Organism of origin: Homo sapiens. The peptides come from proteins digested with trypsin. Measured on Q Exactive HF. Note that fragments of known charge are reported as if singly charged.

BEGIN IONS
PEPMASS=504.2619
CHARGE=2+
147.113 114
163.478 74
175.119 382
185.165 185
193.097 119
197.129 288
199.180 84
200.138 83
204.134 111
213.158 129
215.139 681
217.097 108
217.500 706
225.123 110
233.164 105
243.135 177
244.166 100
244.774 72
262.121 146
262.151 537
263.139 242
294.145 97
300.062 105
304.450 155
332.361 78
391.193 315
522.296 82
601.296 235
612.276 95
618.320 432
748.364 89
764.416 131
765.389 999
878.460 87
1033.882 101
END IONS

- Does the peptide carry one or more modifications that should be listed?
  No, there is none to report.

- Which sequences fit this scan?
  - ELFNLESR (99%)

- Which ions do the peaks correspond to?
  175.119 y1; 262.151 y2; 391.193 y3; 618.320 y5; 765.389 y6; 243.135 b2; 601.296 y5-NH3; 748.364 y6-NH3; 225.123 b2-H2O; 215.139 a2; 262.121 internal-FN

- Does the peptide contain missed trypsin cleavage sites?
  Zero.

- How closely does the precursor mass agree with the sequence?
  The expected m/z is 504.2615, making the error +0.9 ppm.

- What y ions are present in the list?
  y1, y2, y3, y5 and y6.

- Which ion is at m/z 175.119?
  That peak, m/z 175.119, is y1: the last residue (R), charge 1+.